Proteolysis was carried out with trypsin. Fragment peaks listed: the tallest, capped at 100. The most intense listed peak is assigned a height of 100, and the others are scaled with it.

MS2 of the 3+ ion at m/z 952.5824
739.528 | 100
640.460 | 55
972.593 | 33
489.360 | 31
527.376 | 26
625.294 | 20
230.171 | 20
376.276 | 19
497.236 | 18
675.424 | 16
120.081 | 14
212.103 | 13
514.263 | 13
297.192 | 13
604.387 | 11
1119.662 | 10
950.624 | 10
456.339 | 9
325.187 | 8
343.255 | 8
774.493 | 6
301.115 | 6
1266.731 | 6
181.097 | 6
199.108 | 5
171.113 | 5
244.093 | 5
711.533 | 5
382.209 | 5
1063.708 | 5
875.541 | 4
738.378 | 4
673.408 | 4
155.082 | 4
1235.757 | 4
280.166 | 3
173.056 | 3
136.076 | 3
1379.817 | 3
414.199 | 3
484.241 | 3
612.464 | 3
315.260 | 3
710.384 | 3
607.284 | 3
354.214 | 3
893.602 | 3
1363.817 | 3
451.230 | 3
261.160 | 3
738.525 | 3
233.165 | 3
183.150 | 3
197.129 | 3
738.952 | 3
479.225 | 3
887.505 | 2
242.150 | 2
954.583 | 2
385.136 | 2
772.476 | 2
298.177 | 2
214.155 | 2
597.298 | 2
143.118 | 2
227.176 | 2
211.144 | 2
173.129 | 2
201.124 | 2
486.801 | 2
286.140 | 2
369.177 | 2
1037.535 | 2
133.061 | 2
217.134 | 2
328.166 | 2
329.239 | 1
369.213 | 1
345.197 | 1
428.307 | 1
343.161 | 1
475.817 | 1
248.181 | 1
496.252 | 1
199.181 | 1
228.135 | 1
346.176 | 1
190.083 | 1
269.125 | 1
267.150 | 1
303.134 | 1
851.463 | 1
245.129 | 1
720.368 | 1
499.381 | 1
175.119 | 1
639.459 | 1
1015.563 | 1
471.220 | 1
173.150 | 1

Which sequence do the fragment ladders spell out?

Converting the precursor at m/z 952.5824 (3+) to neutral mass gives 2854.725 Da.

The y ladder begins at 19.018 (water plus a proton) and is read from the C-terminus:
y1 376.276: +357.258 = K(+229.16)
y2 489.360: +113.084 = L/I
y3 604.387: +115.027 = D
y4 675.424: +71.037 = A
y5 774.493: +99.069 = V
y6 875.541: +101.048 = T
y7 972.593: +97.052 = P
y8 1119.662: +147.069 = F
y9 1266.731: +147.069 = F
y10 1379.817: +113.086 = L/I
The whole peptide (MH+) lies 1475.92 above the last y ion, matching a gap (residues unknown)

For the b series, read from the N-terminus and start from a proton (1.007):
b1 343.255: +342.248 = L/I with the terminal +229.16
b2 456.339: +113.084 = L/I
b3 527.376: +71.037 = A
b4 640.460: +113.084 = L/I
b5 739.528: +99.068 = V
b7 893.602: +154.074 = maybe G + P; order not shown
b8 950.624: +57.022 = G
b9 1063.708: +113.084 = L/I
b11 1235.757: +172.049 = maybe D + G; order not shown
b12 1363.817: +128.060 = Q

Joining the ladders at b 1363.817 and y 1379.817: 113.11 = L/I

These steps get as far as [TMT6plex]-LLALV{154.074}GL{172.049}QLLFFPTVADLK[TMT6plex], leaving the gaps open. Mass does not tell L from I, so L stands for either.

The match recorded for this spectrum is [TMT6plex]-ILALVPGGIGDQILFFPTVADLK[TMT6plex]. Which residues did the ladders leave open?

PG weighs 154.074, for the gap of 154.074.
GD weighs 172.048, for the gap of 172.049.
The whole peptide comes to 2854.698 Da, against 2854.725 measured.

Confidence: good, 90%
Identified fragments:
* 739.528 = b5
* 640.460 = b4
* 972.593 = y7
* 489.360 = y2
* 527.376 = b3
* 230.171 = whole tag
* 376.276 = y1
* 497.236 = PGGIGD internal
* 675.424 = y4
* 120.081 = F immonium
* 212.103 = PGG internal
* 604.387 = y3
* 1119.662 = y8
* 950.624 = b8
* 456.339 = b2
* 325.187 = PGGI internal
* 343.255 = b1
* 774.493 = y5
* 301.115 = GDQ internal
* 1266.731 = y9
* 181.097 = PT-H2O internal
* 199.108 = PT internal
* 171.113 = GI internal
* 244.093 = DQ internal
* 711.533 = a5
* 382.209 = PGGIG internal
* 1063.708 = b9
* 875.541 = y6
* 155.082 = PG internal
* 1235.757 = b11
* 280.166 = PTV-H2O internal
* 173.056 = GD internal
* 1379.817 = y10
* 414.199 = IGDQ internal
* 484.241 = PTVAD internal
* 612.464 = a4
* 315.260 = a1
* 893.602 = b7
* 1363.817 = b12
* 261.160 = LF internal
* 233.165 = LF-CO internal
* 197.129 = VP internal
* 242.150 = QI internal
* 954.583 = y7-H2O
* 298.177 = PTV internal
* 214.155 = QI-CO internal
* 143.118 = GI-CO internal
* 227.176 = IL internal
* 173.129 = TV-CO internal
* 201.124 = TV internal
* 486.801 = y7++
* 286.140 = IGD internal
* 217.134 = FP-CO internal
* 328.166 = FPT-H2O internal
* 369.213 = PTVA internal
* 343.161 = GIGD internal
* 199.181 = IL-CO internal
* 228.135 = GGI internal
* 346.176 = FPT internal
* 245.129 = FP internal
* 499.381 = a3